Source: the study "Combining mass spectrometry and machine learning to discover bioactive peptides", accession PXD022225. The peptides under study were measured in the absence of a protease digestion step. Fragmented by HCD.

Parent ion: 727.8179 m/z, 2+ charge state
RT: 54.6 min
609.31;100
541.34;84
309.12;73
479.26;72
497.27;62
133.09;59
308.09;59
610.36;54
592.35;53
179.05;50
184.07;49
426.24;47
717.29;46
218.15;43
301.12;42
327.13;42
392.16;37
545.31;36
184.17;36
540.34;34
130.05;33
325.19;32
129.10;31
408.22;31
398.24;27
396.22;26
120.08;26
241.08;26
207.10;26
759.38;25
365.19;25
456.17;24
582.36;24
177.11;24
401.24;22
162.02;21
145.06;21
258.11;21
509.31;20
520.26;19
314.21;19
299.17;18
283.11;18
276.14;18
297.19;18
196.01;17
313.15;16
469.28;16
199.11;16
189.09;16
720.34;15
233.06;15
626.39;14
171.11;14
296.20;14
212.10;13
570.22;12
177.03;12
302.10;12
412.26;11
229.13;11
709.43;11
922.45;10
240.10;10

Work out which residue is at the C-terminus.
The residue is alanine (A).

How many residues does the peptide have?
It contains 12 residues.

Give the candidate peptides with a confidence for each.
[Gln->pyro-Glu]-QSQENFEPFM[Oxidation]KA, very strong, 99%

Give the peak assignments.
m/z 120.08: imm(F)
m/z 218.15: y2
m/z 309.12: b3-H2O
m/z 327.13: b3
m/z 365.19: y3
m/z 392.16: int PFM[Oxidation]
m/z 456.17: b4
m/z 520.26: int PFM[Oxidation]K
m/z 545.31: y5-CH4SO
m/z 570.22: b5
m/z 609.31: y5
m/z 717.29: b6
m/z 720.34: y6-H2O

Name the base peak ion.
The ion y5 accounts for m/z 609.31: the last 5 residues (PFMKA), charge 1+.

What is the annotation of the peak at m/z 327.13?
The annotation at m/z 327.13 is b3, which stands for the first 3 residues (QSQ), charge 1+.